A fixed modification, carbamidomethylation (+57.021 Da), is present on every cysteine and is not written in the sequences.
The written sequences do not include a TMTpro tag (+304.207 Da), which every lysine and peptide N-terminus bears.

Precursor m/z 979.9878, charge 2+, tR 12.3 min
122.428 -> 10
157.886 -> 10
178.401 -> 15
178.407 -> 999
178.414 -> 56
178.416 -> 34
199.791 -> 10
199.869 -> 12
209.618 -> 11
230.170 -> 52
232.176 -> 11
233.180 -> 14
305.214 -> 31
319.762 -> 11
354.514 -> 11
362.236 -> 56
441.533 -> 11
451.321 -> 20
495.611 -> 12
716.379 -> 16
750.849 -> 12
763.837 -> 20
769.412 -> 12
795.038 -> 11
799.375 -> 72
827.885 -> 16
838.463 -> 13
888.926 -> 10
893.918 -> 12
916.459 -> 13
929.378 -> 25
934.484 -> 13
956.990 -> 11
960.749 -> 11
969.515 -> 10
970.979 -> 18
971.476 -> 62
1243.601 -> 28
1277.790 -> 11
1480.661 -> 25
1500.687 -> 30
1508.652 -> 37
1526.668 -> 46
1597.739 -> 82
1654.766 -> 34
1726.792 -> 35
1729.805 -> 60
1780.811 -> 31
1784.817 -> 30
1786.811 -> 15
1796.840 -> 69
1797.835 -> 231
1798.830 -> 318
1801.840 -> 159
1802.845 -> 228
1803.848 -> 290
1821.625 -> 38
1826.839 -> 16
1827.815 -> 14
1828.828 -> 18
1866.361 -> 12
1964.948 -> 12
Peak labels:
451.321  y1 +K
1500.687  y10
750.849  y10(2+)
1597.739  y11 +P
799.375  y11(2+)
362.236  b1 +G
716.379  b4 +PPC
969.515  b7 +GPV
1243.601  b9 +NC
1508.652  b11 +NE(+21.98)
1480.661  a11
970.979  p-H2O(2+)
971.476  p-NH3(2+)
305.214  cleaved tag
Likeliest peptide: GPPCGPVNCNEK with a sodium ion in place of a proton (+21.982 Da) (unlocalised) (weak)
Neutral mass: 1957.961 Da

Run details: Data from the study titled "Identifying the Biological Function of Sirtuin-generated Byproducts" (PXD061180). Taxonomy: Homo sapiens. The sample: strain: HCT116; material: cell lysate; extract: soluble fraction after 48-58 °C heat gradient; multiplexed treatments: water control, O-acetyl-ADP-ribose, ADP-ribose, nicotinamide, NAD, AMP (1 mM each). The enzyme used for digestion was trypsin. Peptides were fragmented with HCD and the spectra were recorded on Orbitrap Fusion Lumos.